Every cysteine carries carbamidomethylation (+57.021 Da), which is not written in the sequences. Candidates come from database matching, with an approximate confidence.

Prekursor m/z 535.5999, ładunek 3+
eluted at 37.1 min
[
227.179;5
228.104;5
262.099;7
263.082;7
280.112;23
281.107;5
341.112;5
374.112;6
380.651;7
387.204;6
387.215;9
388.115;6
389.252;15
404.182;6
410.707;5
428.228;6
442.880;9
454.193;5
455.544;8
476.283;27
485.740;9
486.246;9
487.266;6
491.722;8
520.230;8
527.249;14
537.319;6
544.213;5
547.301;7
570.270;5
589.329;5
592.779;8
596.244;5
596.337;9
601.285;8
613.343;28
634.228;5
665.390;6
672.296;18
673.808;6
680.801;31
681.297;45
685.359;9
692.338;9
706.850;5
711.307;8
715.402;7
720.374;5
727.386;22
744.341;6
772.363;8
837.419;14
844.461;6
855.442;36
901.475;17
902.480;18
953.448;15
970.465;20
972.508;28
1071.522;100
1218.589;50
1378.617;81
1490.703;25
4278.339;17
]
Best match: LLCFTDQNHSTIR - 0.99
Molecular formula: C68H109N21O22S
Monoisotopic mass: 1603.7777 Da
Precursor error: +0.1 ppm
Cleavages seen: 9 of 12
Order not fixed by the main ion series: T11-R13
Assigned peaks: b(2) (227.179) | b(3) (387.204) | y(3) (389.252) | y(7)^2+ (428.228) | y(4) (476.283) | y(8)^2+ (485.740) | y(8)^2+ isotope (486.246) | y(10)-NH3^2+ (601.285) | y(5) (613.343) | y(11)-H2O^2+ (680.801) | y(11)-NH3^2+ (681.297) | y(6) (727.386) | y(7) (855.442) | y(8)-NH3 (953.448) | y(8) (970.465) | y(9) (1071.522) | y(10) (1218.589) | y(11) (1378.617)

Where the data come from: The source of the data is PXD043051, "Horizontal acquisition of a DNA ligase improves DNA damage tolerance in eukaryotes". The origin of the sample is Adineta vaga. The sample: material: whole animal soluble protein extract. For digestion, trypsin was used. For these measurements the instrument was timsTOF Pro.